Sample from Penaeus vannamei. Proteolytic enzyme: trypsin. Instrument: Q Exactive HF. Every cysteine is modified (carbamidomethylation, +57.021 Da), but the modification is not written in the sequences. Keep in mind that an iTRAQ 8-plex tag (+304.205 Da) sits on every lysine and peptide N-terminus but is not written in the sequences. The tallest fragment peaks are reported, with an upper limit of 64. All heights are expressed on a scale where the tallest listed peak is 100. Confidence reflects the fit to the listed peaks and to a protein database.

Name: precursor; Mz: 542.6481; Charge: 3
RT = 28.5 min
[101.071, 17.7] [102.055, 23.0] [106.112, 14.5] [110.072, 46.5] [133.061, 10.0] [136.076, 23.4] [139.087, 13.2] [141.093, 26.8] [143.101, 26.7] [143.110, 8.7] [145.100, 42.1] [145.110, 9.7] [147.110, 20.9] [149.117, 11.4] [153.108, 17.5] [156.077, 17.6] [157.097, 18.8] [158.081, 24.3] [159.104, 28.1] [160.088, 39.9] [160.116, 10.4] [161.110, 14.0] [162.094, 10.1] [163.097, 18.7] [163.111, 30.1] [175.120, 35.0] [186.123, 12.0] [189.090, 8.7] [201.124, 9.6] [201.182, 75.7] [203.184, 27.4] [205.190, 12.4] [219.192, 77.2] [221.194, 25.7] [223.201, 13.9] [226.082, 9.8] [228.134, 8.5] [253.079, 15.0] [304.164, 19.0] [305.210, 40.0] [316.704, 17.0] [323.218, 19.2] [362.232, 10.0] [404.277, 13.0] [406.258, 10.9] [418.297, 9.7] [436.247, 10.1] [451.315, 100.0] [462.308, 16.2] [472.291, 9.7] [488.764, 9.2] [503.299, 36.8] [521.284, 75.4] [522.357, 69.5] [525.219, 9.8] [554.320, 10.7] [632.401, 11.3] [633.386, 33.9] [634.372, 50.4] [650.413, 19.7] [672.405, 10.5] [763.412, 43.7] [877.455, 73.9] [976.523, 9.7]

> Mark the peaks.
451.315  y1
522.357  y2
650.413  y3
406.258  b1
521.284  b2
634.372  b3
763.412  b4
877.455  b5
976.523  b6
632.401  y3-H2O
633.386  y3-NH3
101.071  immonium Q
102.055  immonium E
305.210  cleaved tag

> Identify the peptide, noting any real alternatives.
TDLENVQAK
Posterior probability: 99%